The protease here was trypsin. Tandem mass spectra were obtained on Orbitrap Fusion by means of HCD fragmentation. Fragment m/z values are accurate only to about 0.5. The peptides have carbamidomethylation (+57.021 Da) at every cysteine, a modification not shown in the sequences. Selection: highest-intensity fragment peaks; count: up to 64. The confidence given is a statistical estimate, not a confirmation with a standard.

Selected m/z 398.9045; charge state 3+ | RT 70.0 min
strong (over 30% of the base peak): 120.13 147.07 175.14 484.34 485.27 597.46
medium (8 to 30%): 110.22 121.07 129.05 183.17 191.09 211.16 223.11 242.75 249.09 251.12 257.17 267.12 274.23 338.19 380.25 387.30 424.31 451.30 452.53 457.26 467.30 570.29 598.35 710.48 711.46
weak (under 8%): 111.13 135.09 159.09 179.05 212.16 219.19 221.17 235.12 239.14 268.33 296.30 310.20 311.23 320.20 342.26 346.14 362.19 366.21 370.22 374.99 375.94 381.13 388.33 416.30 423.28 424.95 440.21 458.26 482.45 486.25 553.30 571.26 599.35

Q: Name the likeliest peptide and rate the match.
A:
  FAEHILPLVR, high

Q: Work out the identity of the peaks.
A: 175.14 is y1 | 274.23 is y2 | 387.30 is y3 | 484.34 is y4 | 242.75 is y4(2+) | 597.46 is y5 | 710.48 is y6 | 424.31 is y7(2+) | 219.19 is b2 | 257.17 is y2-NH3 | 452.53 is b8-H2O(2+) | 191.09 is a2 | 320.20 is a3 | 457.26 is a4 | 467.30 is y4-NH3 or b4-H2O | 120.13 is imm F | 388.33 is y3 iso1

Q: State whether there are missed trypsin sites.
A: No, none.

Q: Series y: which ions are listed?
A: y1, y2, y3, y4, y5, y6 and y7.

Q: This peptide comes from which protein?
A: TIGR03087 family PEP-CTERM/XrtA system glycosyltransferase (N4G62_10955, A0ABU5LS21, Sphingomonas sanguinis), residues 239 to 248.

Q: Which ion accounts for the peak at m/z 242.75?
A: m/z: 242.75 | Ion: y4(2+) | Description: the last 4 residues (PLVR), charge 2+